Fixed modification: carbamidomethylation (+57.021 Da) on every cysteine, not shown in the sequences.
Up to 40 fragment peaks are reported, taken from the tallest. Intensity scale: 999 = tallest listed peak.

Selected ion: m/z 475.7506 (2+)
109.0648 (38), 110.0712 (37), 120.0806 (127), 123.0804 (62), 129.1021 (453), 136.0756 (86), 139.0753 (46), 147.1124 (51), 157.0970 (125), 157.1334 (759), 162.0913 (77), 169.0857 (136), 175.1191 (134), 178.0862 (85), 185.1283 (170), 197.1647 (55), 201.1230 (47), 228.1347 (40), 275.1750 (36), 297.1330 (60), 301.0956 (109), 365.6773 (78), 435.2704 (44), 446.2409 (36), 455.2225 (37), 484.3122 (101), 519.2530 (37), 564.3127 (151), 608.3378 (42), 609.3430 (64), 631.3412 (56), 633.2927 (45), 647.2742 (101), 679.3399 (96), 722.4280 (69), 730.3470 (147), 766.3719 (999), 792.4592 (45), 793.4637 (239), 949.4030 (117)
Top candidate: AISDEFLR
Confidence in the match: confident, 99%
Modified residues: none | Molecular formula: C42H67N11O14 | Monoisotopic mass: 949.4869 Da | Error: -0.3 ppm | Intensity explained: 48% | Bond coverage: 5 of 7 | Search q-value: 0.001 | Observed mass: 949.487 Da
Peak assignments: 766.3719 = y6; 157.1334 = a2; 185.1283 = b2; 564.3127 = y4; 175.1191 = y1; 120.0806 = Imm-F; 679.3399 = y5; 201.1230 = int. IS; 435.2704 = y3

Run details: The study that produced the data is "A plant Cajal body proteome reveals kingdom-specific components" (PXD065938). Species of origin: Nicotiana benthamiana. Sample details: material: leaf nuclear fractions and isolated Cajal bodies; extract: fluorescence-activated sorted nuclei and particles, crosslink reversed; method: label-free, Orbitrap Exploris 480, top20 HCD; pooled peak list. Protease for the digest: trypsin. The peak lists were processed by MaxQuant, which moves fragments of known charge to their 1+ m/z.